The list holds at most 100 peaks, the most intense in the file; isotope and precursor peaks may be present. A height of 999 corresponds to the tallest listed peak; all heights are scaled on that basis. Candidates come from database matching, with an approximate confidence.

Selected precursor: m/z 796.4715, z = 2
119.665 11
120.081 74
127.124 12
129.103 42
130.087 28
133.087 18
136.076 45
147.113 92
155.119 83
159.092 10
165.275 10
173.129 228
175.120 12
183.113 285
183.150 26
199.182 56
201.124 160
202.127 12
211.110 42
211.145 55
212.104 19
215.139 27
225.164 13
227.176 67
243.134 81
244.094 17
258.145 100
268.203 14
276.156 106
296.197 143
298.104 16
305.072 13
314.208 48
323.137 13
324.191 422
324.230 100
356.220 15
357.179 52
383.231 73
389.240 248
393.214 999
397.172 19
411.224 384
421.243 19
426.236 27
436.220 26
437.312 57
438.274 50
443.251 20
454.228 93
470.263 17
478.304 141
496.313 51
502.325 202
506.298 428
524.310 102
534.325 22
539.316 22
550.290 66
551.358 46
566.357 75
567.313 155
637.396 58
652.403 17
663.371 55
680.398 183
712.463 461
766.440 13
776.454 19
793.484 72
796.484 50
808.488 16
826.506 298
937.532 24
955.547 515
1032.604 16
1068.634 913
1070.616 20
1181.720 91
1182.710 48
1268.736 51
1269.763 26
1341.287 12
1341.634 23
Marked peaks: y1 +K at 147.113, y2 +E at 276.156, y3 +L at 389.240, y4 +L at 502.325, y6 +PL at 712.463, y7 +N at 826.506, y8 +E at 955.547, y9 +L at 1068.634, y10 +I at 1181.720, y11 +S at 1268.736, b2 +[Gln->pyro-Glu]-QV at 211.110, b3 +L at 324.191, b4 +S at 411.224, b5 +I at 524.310, b6 +L at 637.396, b7 +E at 766.440, y1-H2O at 129.103, y1-NH3 at 130.087, y2-H2O at 258.145, y7-H2O at 808.488, y8-H2O at 937.532, b4-H2O at 393.214, b5-H2O at 506.298, a2 at 183.113, a3 at 296.197, a4 at 383.231, a5 at 496.313, int. LS-CO at 173.129, int. PL-CO at 183.150, int. IL-CO at 199.182, int. LS at 201.124, int. PL at 211.145, int. NP at 212.104, int. LE-CO at 215.139, int. IL at 227.176, int. LE at 243.134, int. EN at 244.094, int. LSI at 314.208, int. PLL at 324.230, int. ILE at 356.220, int. LEN at 357.179, int. PLLL at 437.312, int. NPLL at 438.274, int. SILE at 443.251, int. LENP at 454.228, int. ILEN at 470.263, int. PLLLE at 566.357, int. LS iso1 at 202.127
Peptide: [Gln->pyro-Glu]-QVLSILENPLLLEK
P(correct): 0.99
Competing matches: none
Modifications: cyclisation to pyroglutamate on the N-terminus; Elemental formula: C74H126N16O22; Calculated mass: 1590.9233 Da; Precursor error: +3.3 ppm; Matched intensity: 84%; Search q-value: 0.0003; Neutral mass: 1590.928 Da; Order taken from the database: Q1-V2, P9-L10

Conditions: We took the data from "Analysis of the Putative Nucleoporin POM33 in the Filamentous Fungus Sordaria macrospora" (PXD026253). The sample under study is from Sordaria macrospora. Mycelium grown 3 d in liquid BMM; anti-TagRFP-T immunoprecipitation on Protein G Dynabeads; SDS-PAGE, lanes cut into 4 pieces, tryptic in-gel digestion, C18 StageTips; nanoLC C18 94 min gradient, Q Exactive HF, top10 HCD DDA; MaxQuant LFQ. Sample details: material: mycelium; medium: biomalt maize medium (BMM), liquid; time: 3 days growth; extract: anti-TagRFP-T pulldown, in-gel tryptic digest. The peptides result from digestion with trypsin. For these measurements the instrument was Q Exactive HF. Fragment peaks have been charge-reduced to 1+ wherever their charge could be determined.